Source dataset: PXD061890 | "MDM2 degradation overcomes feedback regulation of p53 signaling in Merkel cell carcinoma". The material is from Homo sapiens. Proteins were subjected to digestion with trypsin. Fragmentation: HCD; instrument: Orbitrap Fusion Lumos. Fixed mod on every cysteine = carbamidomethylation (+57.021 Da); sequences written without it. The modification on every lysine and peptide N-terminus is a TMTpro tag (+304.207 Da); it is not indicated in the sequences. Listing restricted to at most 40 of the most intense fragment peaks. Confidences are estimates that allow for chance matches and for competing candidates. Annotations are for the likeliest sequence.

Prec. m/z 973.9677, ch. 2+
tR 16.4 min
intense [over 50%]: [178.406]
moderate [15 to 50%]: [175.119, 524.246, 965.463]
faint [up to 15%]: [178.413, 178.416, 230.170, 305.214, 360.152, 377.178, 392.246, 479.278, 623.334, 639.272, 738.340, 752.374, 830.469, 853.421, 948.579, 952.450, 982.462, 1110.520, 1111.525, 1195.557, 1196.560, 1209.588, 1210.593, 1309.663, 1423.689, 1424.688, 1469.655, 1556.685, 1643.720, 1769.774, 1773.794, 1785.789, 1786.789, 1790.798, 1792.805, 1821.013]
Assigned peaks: y1 (175.119), y3 (377.178), y4 (524.246), y5 (639.272), y6 (738.340), y8 (965.463), y10 (1195.557), b1 (392.246), b2 (479.278), b4 (623.334), b5 (752.374), b6 (853.421), b7 (982.462), b8 (1110.520), b9 (1209.588), b11 (1423.689), y3-NH3 (360.152), tag ion (305.214), b8 isotope (1111.525), b9 isotope (1210.593)
Call: SSGSETEQVVDFSDR (confidence 0.99)
Elemental formula: C74[13C]7H128N20[15N]2O33; Mass error: +1.0 ppm; Bonds covered: 12 of 14; Source protein: Histone acetyltransferase KAT7 (KAT7, O95251); Residues: 99-113; Taxon: Homo sapiens; Measured neutral mass: 1945.921 Da; Order taken from the database: G3-S4, S13-D14